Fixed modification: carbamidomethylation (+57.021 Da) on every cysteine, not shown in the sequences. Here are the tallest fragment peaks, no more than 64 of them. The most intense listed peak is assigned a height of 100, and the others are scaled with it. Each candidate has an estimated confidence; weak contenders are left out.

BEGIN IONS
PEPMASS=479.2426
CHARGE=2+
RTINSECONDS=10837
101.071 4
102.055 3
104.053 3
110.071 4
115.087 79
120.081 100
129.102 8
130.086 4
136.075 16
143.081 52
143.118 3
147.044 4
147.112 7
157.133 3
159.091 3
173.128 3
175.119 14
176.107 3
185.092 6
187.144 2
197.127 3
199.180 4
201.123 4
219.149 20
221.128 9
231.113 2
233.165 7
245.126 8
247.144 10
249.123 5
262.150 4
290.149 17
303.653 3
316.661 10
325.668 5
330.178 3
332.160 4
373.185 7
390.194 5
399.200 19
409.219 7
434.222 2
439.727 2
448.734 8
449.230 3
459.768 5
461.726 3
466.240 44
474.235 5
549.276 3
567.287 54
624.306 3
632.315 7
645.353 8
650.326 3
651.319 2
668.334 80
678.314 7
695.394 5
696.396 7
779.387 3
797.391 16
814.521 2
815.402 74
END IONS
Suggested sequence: [Carbamyl]-VFTTGFSR, probability 99%
Modified residues: carbamylation on the N-terminus | Theoretical neutral mass: 956.4716 Da | Precursor mass error: -1.0 ppm | Bond coverage: 7 of 7 | Residues the ladder does not order: none
Fragment assignments: [(175.119, "y1+"), (262.150, "y2+"), (409.219, "y3+"), (466.240, "y4+"), (567.287, "y5+"), (668.334, "y6+"), (815.402, "y7+"), (143.081, "b1+"), (290.149, "b2+"), (245.126, "y2-NH3+"), (650.326, "y6-H2O+"), (325.668, "y6-H2O++"), (797.391, "y7-H2O+"), (399.200, "y7-H2O++"), (373.185, "b3-H2O+"), (474.235, "b4-H2O+"), (115.087, "a1+"), (221.128, "int FT-CO"), (231.113, "int FT-H2O"), (249.123, "int FT"), (120.081, "imm. F")]

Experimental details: Derived from Homo sapiens. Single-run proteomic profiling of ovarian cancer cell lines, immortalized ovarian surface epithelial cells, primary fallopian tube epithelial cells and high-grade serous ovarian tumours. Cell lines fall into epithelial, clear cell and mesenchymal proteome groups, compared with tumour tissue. Sample details: material: cell line; strain: 59M. Fragmentation: HCD.